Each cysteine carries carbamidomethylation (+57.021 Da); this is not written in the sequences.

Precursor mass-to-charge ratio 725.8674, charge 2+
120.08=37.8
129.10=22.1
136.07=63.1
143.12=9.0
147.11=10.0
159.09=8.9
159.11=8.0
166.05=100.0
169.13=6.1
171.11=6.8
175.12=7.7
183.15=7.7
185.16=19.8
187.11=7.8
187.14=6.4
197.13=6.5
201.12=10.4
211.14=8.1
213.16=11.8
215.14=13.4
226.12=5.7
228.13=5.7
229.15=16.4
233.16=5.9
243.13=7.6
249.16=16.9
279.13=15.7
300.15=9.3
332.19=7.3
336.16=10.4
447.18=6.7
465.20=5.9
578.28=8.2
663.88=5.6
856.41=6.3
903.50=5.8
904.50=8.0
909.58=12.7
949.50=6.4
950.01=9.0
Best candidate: VINDNFGIIEGLM(ox) (confident, 99%)
Precursor error: +2.0 ppm
Intensity explained: 50%
Peptide ends: one end was not made by the enzyme
Order not shown by the fragments: V1-I2, N3-I8
Peak assignments: 166.05 is y1 +M(ox); 279.13 is y2 +L; 336.16 is y3 +G; 465.20 is y4 +E; 578.28 is y5 +I; 213.16 is b2 +VI; 215.14 is y2-CH4SO; 447.18 is y4-H2O; 856.41 is b8-NH3; 185.16 is a2; 143.12 is GI-CO internal; 171.11 is GI internal; 228.13 is IN internal; 243.13 is IE internal; 300.15 is IEG internal; 120.08 is imm(F)

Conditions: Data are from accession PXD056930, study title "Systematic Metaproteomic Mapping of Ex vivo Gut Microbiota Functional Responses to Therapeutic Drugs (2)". Sample details: organism: human gut metagenome; material: feces (ex vivo cultured gut microbiota). Proteolysis was carried out with trypsin. Acquisition details: instrument Orbitrap Exploris 480, fragmentation HCD.